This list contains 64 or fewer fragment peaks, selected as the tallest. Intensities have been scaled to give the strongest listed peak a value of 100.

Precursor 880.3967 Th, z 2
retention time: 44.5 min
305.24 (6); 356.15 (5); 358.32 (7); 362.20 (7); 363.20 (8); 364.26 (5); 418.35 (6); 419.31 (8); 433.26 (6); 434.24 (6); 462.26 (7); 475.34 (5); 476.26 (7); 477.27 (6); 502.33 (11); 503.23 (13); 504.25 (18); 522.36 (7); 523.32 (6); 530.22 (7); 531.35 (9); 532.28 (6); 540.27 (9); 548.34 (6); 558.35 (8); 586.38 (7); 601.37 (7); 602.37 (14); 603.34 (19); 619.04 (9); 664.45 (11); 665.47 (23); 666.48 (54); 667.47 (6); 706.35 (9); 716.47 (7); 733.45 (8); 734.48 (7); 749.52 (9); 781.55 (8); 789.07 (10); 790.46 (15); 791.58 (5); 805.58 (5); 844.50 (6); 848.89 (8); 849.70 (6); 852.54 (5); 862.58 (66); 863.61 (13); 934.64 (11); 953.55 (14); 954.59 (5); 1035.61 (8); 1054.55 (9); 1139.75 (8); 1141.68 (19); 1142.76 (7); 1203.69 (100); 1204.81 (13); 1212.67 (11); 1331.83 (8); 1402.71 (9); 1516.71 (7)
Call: M[+15.9949]AEEAASTYGFEVNPK
P(correct): 99%
PTMs: oxidation on M1
Chemical formula: C76H114N18O28S
From protein: Formate acetyltransferase (SAMN02745229_02783, A0A1M5ZWD1)
Taxon: Butyrivibrio fibrisolvens
Precursor neutral mass: 1758.779 Da
Marked peaks:
305.24 (6) (unassigned); 356.15 (5) (unassigned); 358.32 (7) (y(3)+); 362.20 (7) (unassigned); 363.20 (8) (unassigned); 364.26 (5) (unassigned); 418.35 (6) (unassigned); 419.31 (8) (unassigned); 433.26 (6) (unassigned); 434.24 (6) (unassigned); 462.26 (7) (unassigned); 475.34 (5) (unassigned); 476.26 (7) (unassigned); 477.27 (6) (unassigned); 502.33 (11) (unassigned); 503.23 (13) (unassigned); 504.25 (18) (unassigned); 522.36 (7) (unassigned); 523.32 (6) (unassigned); 530.22 (7) (b(5)-H2O+); 531.35 (9) (unassigned); 532.28 (6) (unassigned); 540.27 (9) (unassigned); 548.34 (6) (b(5)+); 558.35 (8) (unassigned); 586.38 (7) (y(5)+); 601.37 (7) (b(6)-H2O+); 602.37 (14) (unassigned); 603.34 (19) (unassigned); 619.04 (9) (unassigned); 664.45 (11) (unassigned); 665.47 (23) (unassigned); 666.48 (54) (unassigned); 667.47 (6) (unassigned); 706.35 (9) (b(7)+); 716.47 (7) (y(6)-NH3+); 733.45 (8) (y(6)+); 734.48 (7) (unassigned); 749.52 (9) (unassigned); 781.55 (8) (unassigned); 789.07 (10) (unassigned); 790.46 (15) (y(7)+); 791.58 (5) (y(7)+ iso1); 805.58 (5) (unassigned); 844.50 (6) (unassigned); 848.89 (8) (unassigned); 849.70 (6) (unassigned); 852.54 (5) (unassigned); 862.58 (66) (unassigned); 863.61 (13) (unassigned); 934.64 (11) (unassigned); 953.55 (14) (y(8)+); 954.59 (5) (y(8)+ iso1); 1035.61 (8) (unassigned); 1054.55 (9) (y(9)+); 1139.75 (8) (unassigned); 1141.68 (19) (y(10)+); 1142.76 (7) (y(10)+ iso1); 1203.69 (100) (unassigned); 1204.81 (13) (unassigned); 1212.67 (11) (y(11)+); 1331.83 (8) (unassigned); 1402.71 (9) (b(13)+); 1516.71 (7) (b(14)+)

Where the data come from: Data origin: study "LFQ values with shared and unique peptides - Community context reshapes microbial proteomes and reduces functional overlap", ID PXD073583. Sample details: medium: YCFA medium. Peptides were generated by digestion with trypsin. The peptide ions were fragmented by CID. MS2 resolution: low (0.5 m/z tolerance).